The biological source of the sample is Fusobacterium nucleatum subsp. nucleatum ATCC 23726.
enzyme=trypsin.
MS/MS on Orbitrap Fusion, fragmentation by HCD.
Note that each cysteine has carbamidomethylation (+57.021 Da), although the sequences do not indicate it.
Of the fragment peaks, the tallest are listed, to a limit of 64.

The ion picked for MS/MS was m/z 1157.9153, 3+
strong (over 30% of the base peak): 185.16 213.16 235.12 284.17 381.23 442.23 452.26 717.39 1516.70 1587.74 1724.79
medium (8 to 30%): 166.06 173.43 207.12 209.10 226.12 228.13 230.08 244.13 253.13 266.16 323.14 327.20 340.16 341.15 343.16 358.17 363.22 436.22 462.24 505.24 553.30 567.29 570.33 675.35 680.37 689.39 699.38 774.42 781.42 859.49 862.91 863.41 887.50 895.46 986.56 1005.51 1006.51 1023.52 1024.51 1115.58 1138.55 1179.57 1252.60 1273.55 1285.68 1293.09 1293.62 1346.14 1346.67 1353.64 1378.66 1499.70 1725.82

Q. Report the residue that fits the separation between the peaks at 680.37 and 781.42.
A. The residue mass of threonine (T) is 101.05, which matches the gap of 101.05.

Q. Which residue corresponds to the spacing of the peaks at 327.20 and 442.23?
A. The interval measures 115.03 and matches aspartate (D), residue mass 115.03.

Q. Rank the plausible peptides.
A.
1. VLNDKFGIVEGLM[+15.9949]TTIHAYTNDQNTLDAPHK (confidence 0.99)

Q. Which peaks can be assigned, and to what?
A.
a2 185.16
internal PH-CO 207.12
b2 213.16
internal LN 228.13
internal ND 230.08
internal PH 235.12
internal DK 244.13
y2-H2O 266.16
y2 284.17
b3 327.20
internal LND 343.16
internal NDK 358.17
y3-H2O 363.22
y3 381.23
b4 442.23
y4 452.26
internal NDKF 505.24
b5-NH3 553.30
y5 567.29
b5 570.33
y6 680.37
b6-H2O 699.38
b6 717.39
b7 774.42
y7 781.42
y15^2+ 862.91
y15^2+ isotope 863.41
b8 887.50
y8 895.46
b9 986.56
y9-H2O 1005.51
y9-NH3 1006.51
y9 1023.52
y10 1138.55
y11 1252.60
b24^2+ 1346.14
y12 1353.64
y13-NH3 1499.70
y13 1516.70
y14 1587.74
y15 1724.79

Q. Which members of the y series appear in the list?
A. y2, y3, y4, y5, y6, y7, y8, y9, y10, y11, y12, y13, y14 and y15.